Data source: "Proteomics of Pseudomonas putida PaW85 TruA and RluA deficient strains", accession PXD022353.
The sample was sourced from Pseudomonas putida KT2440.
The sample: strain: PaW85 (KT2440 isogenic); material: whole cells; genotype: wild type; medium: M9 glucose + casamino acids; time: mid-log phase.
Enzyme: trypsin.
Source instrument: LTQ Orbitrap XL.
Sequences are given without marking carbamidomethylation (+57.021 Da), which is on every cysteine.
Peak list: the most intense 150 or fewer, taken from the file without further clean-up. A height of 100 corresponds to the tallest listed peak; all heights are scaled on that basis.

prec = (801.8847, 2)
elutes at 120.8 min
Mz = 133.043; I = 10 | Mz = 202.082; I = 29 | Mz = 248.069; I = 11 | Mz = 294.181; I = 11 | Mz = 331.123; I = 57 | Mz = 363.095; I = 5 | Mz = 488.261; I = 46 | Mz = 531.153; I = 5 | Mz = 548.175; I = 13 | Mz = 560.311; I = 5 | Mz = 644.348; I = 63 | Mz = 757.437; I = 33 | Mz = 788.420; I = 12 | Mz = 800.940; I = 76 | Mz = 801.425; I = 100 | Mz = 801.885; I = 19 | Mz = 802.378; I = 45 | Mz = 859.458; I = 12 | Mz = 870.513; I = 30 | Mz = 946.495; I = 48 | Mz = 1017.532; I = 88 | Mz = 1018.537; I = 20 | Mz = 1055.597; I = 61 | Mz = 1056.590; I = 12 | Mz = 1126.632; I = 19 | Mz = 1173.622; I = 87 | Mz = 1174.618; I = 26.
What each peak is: y2 +FK = 294.181 | y4 +GH = 488.261 | y6 +GV = 644.348 | y7 +L = 757.437 | y8 +L = 870.513 | y10 +GQ = 1055.597 | y11 +A = 1126.632 | b2 +CS = 248.069 | b3 +D = 363.095 | b5 +NA = 548.175 | b5-NH3 = 531.153 | a1 = 133.043 | prec++ = 801.885
Potential peptides:
* CSDNAGQLLGVGHFK (confidence 0.99)
Chemical formula: C68H107N21O22S
Theoretical neutral mass: 1601.7620 Da
Precursor mass error: -4.5 ppm
Bonds covered: 9 of 14
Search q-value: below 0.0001
Protein match: Uncharacterized protein (PP_3699, Q88GM2)
Protein positions: 168-182
Taxon: Pseudomonas putida
Precursor neutral mass: 1601.755 Da
Order taken from the database: C1-S2, G6-Q7, G10-V11, G12-H13, F14-K15